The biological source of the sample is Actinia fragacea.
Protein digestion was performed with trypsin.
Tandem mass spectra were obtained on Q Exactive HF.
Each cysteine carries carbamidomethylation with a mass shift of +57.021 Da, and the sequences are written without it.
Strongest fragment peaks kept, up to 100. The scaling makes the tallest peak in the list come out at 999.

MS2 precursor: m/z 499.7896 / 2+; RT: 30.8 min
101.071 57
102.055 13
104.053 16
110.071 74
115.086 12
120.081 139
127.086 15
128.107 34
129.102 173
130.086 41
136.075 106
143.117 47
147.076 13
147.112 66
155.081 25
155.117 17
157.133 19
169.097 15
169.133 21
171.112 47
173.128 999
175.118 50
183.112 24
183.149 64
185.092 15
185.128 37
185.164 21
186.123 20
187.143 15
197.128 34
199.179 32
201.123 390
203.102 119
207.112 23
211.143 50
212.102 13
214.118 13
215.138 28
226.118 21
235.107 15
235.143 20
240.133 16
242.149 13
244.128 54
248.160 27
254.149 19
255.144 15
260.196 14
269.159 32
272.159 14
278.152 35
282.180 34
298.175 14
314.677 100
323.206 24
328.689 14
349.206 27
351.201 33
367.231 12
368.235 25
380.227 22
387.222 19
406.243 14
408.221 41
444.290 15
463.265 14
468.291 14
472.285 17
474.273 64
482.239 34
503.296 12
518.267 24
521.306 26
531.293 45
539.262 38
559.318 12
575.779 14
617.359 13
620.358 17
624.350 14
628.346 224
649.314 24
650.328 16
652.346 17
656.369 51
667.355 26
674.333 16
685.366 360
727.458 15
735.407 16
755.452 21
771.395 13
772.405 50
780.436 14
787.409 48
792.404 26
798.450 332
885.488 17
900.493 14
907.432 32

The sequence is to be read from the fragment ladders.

Neutral precursor mass: 997.565 Da, from m/z 499.7896 at charge 2+.

The y ions, taken from the C-terminus, build up from water plus a proton (19.018):
y1 147.112: +128.094 = K
y2 278.152: +131.040 = M
y4 474.273: +196.121 = a gap, perhaps P + V
y5 531.293: +57.020 = G
y6 628.346: +97.053 = P
y7 685.366: +57.020 = G
y8 798.450: +113.084 = L/I
From: last y ion; to: whole peptide (MH+); difference: 200.12 = a gap, perhaps L/I + S, or T + V

The steps fix [200.12]LGPG[196.121]MK, where a mass stands for residues that they leave open. L is written for L/I.

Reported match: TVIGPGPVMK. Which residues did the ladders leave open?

200.12: TV, 200.116 by calculation
196.121: PV, 196.121 by calculation
Peptide mass: 997.563 Da (calculated).

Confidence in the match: 99%
What each peak is:
  104.053 imm(M)
  127.086 internal GP-CO
  129.102 y1-H2O
  130.086 y1-NH3
  143.117 internal IG-CO
  147.112 y1
  155.081 internal GP
  169.133 internal PV-CO
  171.112 internal IG
  173.128 a2
  183.112 b2-H2O
  197.128 internal PV
  201.123 b2
  212.102 internal GPG
  254.149 internal GPV
  278.152 y2
  314.677 y6²⁺
  351.201 internal PGPV
  367.231 internal VIGP
  474.273 y4
  482.239 internal PGPVM
  531.293 y5
  628.346 y6
  685.366 y7
  798.450 y8